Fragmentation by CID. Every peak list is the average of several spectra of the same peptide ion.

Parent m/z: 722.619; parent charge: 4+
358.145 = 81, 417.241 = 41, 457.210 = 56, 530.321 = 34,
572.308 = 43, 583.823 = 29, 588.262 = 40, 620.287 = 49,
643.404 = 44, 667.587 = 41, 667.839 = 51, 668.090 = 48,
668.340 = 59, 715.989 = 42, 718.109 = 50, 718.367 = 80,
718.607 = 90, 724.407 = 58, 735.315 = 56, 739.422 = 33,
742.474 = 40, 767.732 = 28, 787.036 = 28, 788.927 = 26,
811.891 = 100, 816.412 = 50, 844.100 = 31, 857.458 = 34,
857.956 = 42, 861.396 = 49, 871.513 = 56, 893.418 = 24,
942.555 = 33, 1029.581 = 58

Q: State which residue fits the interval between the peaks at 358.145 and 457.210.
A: Observed 99.065, residue mass 99.068, matched to valine (V).

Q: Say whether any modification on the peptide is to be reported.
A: The answer is no.

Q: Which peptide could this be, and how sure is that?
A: YGHVMFPENVHEPALHSAEVLLGGVGK
Assignment confidence: confident, 99%

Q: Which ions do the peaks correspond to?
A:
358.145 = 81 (b3), 417.241 = 41 (y5), 457.210 = 56 (b4), 530.321 = 34 (y6),
572.308 = 43 (?), 583.823 = 29 (y12 2+), 588.262 = 40 (?), 620.287 = 49 (b16 3+),
643.404 = 44 (y7), 667.587 = 41 (y25 4+), 667.839 = 51 (y25 4+ isotope), 668.090 = 48 (y25 4+ 2nd isotope),
668.340 = 59 (y25 4+ 3rd isotope), 715.989 = 42 (b19 3+), 718.109 = 50 (prec-H2O 4+), 718.367 = 80 (y21 3+),
718.607 = 90 (?), 724.407 = 58 (y15 2+), 735.315 = 56 (b6), 739.422 = 33 (?),
742.474 = 40 (y8), 767.732 = 28 (?), 787.036 = 28 (?), 788.927 = 26 (y16 2+),
811.891 = 100 (?), 816.412 = 50 (?), 844.100 = 31 (y24 3+), 857.458 = 34 (y17 2+),
857.956 = 42 (y17 2+ isotope), 861.396 = 49 (b15 2+), 871.513 = 56 (y9), 893.418 = 24 (?),
942.555 = 33 (y10), 1029.581 = 58 (y11)